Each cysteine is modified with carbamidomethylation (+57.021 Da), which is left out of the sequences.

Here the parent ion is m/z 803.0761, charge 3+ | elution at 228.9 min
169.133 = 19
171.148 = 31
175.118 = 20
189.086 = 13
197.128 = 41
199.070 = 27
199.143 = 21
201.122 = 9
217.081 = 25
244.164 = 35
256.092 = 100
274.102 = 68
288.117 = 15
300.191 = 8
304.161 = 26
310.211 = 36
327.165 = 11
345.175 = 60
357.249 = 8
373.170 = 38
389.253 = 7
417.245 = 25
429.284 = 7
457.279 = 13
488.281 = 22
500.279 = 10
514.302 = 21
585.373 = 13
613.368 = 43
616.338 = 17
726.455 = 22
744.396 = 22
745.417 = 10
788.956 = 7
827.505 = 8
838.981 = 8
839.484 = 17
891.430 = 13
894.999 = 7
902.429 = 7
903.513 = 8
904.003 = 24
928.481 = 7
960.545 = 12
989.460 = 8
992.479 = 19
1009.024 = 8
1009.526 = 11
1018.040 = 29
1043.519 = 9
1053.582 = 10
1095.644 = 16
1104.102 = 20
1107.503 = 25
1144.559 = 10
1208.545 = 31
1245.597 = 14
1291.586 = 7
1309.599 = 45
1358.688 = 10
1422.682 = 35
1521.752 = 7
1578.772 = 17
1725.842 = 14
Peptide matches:
- DTGVPVIFGVLTTDTM[Oxidation]QQALER: 0.70
- ESGVPVIFGVLTTDTM[Oxidation]QQALER: 0.30
The fragments do not clearly separate these candidates.
Observed mass: 2406.206 Da
Fragment assignments (top candidate):
- 256.092: b3-H2O
- 274.102: b3
- 345.175: a4
- 1309.599: y11
- 613.368: internal PVIFGV
- 197.128: internal VP
- 373.170: b4
- 310.211: internal PVI
- 1422.682: y12
- 1208.545: y10
- 199.070: b2-H2O
- 304.161: y2
- 1107.503: y9
- 417.245: y3
- 217.081: b2
- 744.396: y6
- 488.281: y4
- 514.302: internal PVIFG
- 175.118: y1
- 992.479: y8
- 169.133: internal VP-CO
- 1578.772: y14
- 616.338: y5
- 1725.842: y15
- 1245.597: y11-CH4SO
- 189.086: a2
- 457.279: internal PVIF
- 891.430: y7
- 1009.526: y18-H2O^2+ iso1
- 1358.688: y12-CH4SO
- 1144.559: y10-CH4SO
- 1009.024: y18-H2O^2+
- 928.481: y8-CH4SO
- 1291.586: y11-H2O
- 1521.752: y13

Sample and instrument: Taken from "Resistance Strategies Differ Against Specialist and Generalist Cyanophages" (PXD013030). Sample conditions: organism: Synechococcus; treatment: cyanophage infection. Protease used: trypsin. Instrument: Q Exactive, HCD.